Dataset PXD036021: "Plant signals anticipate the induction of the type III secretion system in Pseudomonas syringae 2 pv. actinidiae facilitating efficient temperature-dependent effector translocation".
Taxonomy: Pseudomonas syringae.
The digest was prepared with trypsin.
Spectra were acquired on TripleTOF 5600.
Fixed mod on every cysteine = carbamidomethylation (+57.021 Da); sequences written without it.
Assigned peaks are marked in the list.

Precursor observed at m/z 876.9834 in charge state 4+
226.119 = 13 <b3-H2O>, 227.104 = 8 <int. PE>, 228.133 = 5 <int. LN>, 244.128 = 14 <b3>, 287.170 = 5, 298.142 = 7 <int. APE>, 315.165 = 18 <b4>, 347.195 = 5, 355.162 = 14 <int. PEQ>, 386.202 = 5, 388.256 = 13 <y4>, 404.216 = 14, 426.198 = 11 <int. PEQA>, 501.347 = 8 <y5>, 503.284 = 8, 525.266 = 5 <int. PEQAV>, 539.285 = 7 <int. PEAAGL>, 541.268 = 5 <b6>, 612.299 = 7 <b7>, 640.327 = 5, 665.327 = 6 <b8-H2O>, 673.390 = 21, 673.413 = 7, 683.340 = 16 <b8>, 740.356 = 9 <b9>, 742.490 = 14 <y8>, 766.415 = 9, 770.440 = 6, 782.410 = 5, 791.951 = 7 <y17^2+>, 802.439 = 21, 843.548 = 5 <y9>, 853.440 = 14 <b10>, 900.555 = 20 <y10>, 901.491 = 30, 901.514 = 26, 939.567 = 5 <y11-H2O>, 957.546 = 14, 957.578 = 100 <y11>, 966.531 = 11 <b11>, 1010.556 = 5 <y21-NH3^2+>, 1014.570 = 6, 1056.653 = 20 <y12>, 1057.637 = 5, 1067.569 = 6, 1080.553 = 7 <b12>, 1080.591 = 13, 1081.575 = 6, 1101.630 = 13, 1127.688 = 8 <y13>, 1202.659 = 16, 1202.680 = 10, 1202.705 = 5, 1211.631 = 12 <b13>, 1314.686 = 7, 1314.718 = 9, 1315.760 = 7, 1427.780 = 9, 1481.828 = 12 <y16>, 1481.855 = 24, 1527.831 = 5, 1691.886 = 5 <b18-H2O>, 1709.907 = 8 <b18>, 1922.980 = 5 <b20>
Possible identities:
  ATAAPEAAGLLNMLGSQLNVTPEQAVGGTGALLGLAK, probability 0.99
Modifications: none
Elemental formula: C152H258N42O50S
Precursor mass error: +11.0 ppm
Share of listed intensity explained: 57%
Bond coverage: 21 of 36
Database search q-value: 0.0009
Source protein: DUF2780 domain-containing protein (YA0595_08855, A0AAW4DUJ0)
Position in protein: 42-78